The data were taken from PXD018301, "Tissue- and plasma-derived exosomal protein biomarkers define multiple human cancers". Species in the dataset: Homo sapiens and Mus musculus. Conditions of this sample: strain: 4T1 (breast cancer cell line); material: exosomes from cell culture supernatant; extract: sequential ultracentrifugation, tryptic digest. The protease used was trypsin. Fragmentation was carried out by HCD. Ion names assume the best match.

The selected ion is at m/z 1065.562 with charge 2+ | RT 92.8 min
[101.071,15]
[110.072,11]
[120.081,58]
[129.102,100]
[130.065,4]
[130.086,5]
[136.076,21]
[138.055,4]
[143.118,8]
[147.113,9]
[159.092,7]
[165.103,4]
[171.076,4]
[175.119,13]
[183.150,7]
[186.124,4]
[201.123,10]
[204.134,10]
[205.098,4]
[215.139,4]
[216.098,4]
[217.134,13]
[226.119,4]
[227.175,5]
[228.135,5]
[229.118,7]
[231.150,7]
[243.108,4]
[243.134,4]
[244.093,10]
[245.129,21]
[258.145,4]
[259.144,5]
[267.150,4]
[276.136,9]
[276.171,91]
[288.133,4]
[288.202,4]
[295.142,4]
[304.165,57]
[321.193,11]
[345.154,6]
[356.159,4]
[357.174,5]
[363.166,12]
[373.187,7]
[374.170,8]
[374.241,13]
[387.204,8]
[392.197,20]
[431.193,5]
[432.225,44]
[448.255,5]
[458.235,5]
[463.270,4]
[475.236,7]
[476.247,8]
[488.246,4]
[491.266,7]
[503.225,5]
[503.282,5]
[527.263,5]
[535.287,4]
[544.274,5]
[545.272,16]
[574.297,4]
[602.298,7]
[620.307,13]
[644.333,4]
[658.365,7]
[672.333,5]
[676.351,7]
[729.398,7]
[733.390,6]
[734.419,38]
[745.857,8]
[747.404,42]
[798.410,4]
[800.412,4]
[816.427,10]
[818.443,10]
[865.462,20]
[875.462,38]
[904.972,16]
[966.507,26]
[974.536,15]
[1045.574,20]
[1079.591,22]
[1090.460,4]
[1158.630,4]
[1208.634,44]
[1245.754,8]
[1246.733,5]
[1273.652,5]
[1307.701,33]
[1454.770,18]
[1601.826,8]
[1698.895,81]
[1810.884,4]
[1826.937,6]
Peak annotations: y1 +R = 175.119; y2 +I = 288.202; y6 = 734.419; y7 +M = 865.462; y8 +T = 966.507; y9 +L = 1079.591; y10 +E = 1208.634; y11 +V = 1307.701; y12 +F = 1454.770; y13 +F = 1601.826; y14 +P = 1698.895; y15 +Q = 1826.937; b2 +[+57.0215]-VF = 304.165; b3 +Q = 432.225; b5 +PF = 676.351; y15-H2O 2+ = 904.972; a1 = 129.102; a2 = 276.171; VE-CO internal = 201.123; LT internal = 215.139; PF-CO internal = 217.134; QP internal = 226.119; VE internal = 229.118; EL internal = 243.134; PF internal = 245.129; FF-CO internal = 267.150; FQ internal = 276.136; FF internal = 295.142; FQP internal = 373.187; PFF internal = 392.197; PFFV internal = 491.266; PFFVE internal = 620.307; PFFVEL internal = 733.390; imm(Q) = 101.071; imm(F) = 120.081; imm(Y) = 136.076
Possible sequences:
  [+57.0215]-VFQPFFVELTMPYSVIR: 0.75
Measured neutral mass: 2129.109 Da